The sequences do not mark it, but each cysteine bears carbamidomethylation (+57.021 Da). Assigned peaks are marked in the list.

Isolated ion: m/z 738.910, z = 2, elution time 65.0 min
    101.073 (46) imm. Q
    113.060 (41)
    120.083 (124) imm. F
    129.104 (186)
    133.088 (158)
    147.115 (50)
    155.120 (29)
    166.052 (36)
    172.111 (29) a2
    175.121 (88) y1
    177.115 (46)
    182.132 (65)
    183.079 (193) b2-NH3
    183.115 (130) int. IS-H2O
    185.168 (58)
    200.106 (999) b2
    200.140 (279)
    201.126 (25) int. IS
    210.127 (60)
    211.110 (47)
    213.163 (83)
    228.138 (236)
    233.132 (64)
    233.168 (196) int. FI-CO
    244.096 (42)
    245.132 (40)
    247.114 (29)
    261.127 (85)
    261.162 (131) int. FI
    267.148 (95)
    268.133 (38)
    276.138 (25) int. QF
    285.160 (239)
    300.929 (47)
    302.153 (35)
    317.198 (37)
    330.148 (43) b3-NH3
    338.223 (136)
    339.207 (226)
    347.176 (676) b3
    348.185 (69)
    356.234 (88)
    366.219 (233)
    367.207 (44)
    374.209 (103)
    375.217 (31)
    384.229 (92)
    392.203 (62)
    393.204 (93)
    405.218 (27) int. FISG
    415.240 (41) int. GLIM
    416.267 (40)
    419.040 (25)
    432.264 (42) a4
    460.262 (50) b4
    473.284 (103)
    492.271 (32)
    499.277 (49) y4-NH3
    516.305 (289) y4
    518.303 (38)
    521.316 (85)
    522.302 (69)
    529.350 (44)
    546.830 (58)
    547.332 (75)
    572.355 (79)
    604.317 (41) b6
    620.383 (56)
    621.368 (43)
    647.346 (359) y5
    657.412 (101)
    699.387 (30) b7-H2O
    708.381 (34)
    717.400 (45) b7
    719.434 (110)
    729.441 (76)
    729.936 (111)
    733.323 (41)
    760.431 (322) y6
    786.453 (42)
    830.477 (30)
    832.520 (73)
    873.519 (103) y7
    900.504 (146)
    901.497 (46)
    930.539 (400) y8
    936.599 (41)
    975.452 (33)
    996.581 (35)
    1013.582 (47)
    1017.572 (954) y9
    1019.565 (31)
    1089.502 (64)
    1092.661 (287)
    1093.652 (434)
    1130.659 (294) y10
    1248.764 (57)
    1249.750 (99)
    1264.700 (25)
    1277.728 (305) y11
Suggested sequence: AQFISGLIMPLMR (confidence 0.90)
Molecular formula: C67H113N17O16S2; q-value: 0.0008; From protein: ABC transporter ATP-binding protein (BTBSAS_160006, A0A1D2L2S1); Protein positions: 260-272; Species: Brochothrix thermosphacta; Measured neutral mass: 1475.805 Da

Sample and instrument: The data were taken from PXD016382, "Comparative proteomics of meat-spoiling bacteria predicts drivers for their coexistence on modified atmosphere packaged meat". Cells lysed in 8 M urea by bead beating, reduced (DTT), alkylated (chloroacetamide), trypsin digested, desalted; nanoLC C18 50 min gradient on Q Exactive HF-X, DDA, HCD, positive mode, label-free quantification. Recorded for this sample: material: bacterial cells; medium: meat simulation medium; time: exponential growth phase. The peptides result from digestion with trypsin. Run on Q Exactive HF-X, fragmented with HCD.